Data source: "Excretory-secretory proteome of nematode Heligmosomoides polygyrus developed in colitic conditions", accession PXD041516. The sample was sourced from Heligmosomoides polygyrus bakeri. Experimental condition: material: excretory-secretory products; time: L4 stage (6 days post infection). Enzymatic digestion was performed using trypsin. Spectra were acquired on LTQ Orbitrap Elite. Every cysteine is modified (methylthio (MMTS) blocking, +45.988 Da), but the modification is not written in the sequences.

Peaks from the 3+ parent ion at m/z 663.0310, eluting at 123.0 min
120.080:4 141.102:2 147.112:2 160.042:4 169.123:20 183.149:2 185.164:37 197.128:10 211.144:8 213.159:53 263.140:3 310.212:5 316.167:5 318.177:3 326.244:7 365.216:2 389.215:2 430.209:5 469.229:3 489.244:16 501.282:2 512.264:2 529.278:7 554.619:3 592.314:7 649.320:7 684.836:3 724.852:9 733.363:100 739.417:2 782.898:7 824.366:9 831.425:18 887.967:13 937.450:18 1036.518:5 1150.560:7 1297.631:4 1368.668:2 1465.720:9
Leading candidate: VILPVPAFNVIN(-nh3)GGSHAGNK
ID confidence: 70%
Lower-ranked matches: -
Fragment annotation:
120.080,imm F
147.112,y1
183.149,internal LP-CO
185.164,a2
197.128,internal PV
211.144,internal LP
213.159,b2
310.212,internal LPV
316.167,internal PAF
318.177,y3
326.244,b3
365.216,internal PVPA
389.215,y4
430.209,internal PAFN
469.229,y10²⁺
529.278,internal PAFNV
554.619,y17³⁺
592.314,y18³⁺
649.320,y13²⁺
684.836,y14²⁺
724.852,y15-NH3²⁺
733.363,y15²⁺
782.898,y16²⁺
824.366,y9
831.425,y17²⁺
887.967,y18²⁺
937.450,y10
1036.518,y11
1150.560,y12
1297.631,y13
1368.668,y14
1465.720,y15